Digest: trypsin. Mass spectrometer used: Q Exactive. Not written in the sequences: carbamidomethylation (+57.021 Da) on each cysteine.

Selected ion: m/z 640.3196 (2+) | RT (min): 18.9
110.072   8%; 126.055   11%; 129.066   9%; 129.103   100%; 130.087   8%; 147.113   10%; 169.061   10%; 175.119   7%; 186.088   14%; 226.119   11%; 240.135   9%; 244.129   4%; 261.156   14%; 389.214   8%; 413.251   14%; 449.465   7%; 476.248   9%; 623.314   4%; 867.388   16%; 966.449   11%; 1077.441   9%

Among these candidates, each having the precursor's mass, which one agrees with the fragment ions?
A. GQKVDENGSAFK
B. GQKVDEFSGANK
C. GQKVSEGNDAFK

Option B. A count of matched b and y ions gives 6 for A, 9 for B and 5 for C.

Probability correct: 99%
Annotated peaks:
147.113: y1
261.156: y2
389.214: y4
476.248: y5
623.314: y6
867.388: y8
966.449: y9
186.088: b2
413.251: b4
129.103: y1-H2O
130.087: y1-NH3
244.129: y2-NH3
169.061: b2-NH3
129.066: int GA